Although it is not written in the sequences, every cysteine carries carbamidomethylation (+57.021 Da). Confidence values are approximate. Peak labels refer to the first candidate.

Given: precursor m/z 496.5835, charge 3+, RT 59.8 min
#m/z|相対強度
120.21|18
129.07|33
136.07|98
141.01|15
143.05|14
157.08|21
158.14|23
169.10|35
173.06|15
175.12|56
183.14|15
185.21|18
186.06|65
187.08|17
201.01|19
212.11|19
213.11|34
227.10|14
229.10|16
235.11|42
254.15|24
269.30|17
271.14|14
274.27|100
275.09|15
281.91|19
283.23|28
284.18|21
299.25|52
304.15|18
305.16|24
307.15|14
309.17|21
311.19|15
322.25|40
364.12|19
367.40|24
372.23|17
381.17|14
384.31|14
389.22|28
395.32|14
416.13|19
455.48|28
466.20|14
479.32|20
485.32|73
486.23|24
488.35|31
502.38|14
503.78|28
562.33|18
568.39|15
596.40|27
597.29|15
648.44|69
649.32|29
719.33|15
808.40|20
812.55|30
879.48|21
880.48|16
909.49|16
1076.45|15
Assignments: y1 +R (175.12); y2 +F (322.25); y3 +Y (485.32); y4 +Y (648.44); y5²⁺ +E (389.22); y8 +ANN (1076.45); b2 +AN (186.06); b9²⁺ (502.38); b2-NH3 (169.10); b4-NH3 (395.32); a3 (271.14); a4 (384.31); a2 or y1-NH3 (158.14); b3 or b6²⁺ (299.25); Imm-F (120.21); Imm-Y (136.07); y3 M+1 (486.23); y4 M+1 (649.32)
Call: ANLLANNEYYFR (99%)
Chemical formula: C68H98N18O20 | Explained intensity: 40% | Species: Homo sapiens

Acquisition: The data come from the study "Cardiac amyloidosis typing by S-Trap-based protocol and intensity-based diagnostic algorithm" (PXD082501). Species of origin: Homo sapiens. Experimental condition: material: endomyocardial biopsy, amyloid-rich microdissected area; clinical group: cardiac amyloidosis; extract: S-Trap tryptic digest. The protease here was trypsin. Precursors were fragmented using HCD; instrument: Orbitrap Fusion. Fragment m/z values are accurate only to about 0.5.